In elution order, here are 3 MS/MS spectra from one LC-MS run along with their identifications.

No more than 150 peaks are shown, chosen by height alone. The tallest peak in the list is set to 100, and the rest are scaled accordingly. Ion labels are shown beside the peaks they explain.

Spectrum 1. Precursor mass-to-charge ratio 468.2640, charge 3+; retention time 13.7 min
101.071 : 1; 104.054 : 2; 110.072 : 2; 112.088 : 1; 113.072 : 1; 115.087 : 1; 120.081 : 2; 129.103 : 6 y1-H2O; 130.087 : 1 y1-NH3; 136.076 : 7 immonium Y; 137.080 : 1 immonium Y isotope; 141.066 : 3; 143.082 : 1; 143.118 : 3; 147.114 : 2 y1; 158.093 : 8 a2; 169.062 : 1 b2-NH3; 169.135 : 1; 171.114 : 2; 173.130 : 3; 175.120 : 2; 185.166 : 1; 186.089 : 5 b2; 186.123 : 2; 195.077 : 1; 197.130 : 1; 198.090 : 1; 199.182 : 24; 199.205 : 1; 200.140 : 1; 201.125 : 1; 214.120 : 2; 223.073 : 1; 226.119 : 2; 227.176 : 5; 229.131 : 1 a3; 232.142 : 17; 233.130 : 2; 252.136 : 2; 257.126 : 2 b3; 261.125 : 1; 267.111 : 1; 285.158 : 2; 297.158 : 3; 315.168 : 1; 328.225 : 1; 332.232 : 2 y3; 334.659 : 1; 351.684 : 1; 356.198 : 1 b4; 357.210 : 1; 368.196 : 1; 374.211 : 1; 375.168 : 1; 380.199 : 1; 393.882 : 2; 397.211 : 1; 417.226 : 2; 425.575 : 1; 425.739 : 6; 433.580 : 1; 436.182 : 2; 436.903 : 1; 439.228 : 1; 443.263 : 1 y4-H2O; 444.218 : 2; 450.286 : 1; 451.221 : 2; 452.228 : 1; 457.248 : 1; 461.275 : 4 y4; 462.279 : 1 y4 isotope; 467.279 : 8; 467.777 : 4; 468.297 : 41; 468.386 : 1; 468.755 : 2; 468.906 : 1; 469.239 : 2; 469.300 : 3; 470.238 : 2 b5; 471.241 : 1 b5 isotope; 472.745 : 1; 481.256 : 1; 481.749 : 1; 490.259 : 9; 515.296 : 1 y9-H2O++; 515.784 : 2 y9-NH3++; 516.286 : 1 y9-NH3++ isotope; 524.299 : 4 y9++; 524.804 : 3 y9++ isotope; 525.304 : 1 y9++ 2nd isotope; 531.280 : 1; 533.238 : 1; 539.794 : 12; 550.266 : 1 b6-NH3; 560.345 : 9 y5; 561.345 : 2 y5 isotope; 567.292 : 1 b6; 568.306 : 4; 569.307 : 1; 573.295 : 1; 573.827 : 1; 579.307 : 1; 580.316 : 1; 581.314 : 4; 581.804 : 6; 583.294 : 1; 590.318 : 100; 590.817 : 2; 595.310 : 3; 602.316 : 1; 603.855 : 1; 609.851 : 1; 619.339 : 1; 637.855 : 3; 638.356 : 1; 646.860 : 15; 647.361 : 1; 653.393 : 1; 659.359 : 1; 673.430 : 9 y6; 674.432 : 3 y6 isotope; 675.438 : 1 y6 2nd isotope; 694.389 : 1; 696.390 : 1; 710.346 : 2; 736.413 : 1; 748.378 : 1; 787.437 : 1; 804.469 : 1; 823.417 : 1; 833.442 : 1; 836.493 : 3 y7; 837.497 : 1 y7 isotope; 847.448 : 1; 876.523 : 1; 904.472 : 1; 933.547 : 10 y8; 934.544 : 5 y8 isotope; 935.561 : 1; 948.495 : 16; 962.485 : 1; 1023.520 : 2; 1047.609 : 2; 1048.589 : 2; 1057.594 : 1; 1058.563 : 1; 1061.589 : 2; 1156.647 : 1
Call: NAAVNPYLVEGKK
How sure: almost certain
Formula: C63H103N17O19 | Source protein: Threonine synthase (DEACI_0294, A0A8S0WHY0)

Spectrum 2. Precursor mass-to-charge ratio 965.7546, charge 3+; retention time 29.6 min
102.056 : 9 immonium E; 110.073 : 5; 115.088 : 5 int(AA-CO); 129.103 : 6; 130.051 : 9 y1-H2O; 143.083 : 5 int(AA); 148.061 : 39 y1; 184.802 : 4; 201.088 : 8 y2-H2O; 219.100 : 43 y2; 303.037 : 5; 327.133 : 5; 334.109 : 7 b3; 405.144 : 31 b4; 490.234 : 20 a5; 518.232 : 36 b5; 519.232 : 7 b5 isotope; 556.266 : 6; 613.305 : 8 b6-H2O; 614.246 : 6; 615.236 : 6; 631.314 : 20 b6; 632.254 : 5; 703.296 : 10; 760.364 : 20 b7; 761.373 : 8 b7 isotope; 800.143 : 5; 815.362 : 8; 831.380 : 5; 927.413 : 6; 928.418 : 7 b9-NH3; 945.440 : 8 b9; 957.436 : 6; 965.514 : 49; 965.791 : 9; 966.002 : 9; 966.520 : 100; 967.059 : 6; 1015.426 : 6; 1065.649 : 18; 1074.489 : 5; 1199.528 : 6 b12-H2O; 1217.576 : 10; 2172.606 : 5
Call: M(+15.99)ADAILEGQQGSLDEAEEASENTEAAAE
How sure: highly likely
Formula: C115H183N31O54S | Source protein: Small ribosomal subunit protein uS2 (rpsB, A0A8S0Y3Y4)

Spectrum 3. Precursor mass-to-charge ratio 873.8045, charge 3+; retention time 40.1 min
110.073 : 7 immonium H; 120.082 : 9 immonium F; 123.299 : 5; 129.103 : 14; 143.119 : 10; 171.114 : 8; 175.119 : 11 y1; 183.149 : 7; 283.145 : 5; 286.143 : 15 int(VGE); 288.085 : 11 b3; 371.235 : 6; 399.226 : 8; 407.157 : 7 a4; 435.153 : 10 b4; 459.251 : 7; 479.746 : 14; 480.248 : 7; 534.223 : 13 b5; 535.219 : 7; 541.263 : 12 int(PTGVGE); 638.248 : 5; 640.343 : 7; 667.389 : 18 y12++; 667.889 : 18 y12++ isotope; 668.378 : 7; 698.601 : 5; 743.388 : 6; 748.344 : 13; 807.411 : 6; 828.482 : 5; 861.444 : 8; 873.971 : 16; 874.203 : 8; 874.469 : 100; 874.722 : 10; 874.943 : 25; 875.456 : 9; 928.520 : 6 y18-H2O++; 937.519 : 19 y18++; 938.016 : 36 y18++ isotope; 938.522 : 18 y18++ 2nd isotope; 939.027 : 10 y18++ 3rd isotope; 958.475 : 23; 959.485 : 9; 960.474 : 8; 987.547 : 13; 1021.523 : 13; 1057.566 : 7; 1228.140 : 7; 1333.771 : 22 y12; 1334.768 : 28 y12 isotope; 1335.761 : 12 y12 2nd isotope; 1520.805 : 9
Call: DGDFVIVPTGVGEPPTLLTALSHQR
How sure: highly likely
Formula: C117H187N31O37 | Source protein: 4-hydroxybutyrate coenzyme A transferase (DEACI_3471, A0A8S0X752)

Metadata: The sample was prepared from Acididesulfobacillus acetoxydans. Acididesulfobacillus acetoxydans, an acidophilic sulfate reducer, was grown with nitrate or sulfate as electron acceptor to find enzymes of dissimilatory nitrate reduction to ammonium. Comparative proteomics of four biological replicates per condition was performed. Conditions of this sample: strain: DSM 29876; material: cells; medium: anoxic basal medium with glycerol and yeast extract; time: mid-exponential phase; treatment: nitrate as electron acceptor (20 mM nitrate). The proteins underwent trypsin digestion. Setup: Orbitrap Exploris 480, HCD.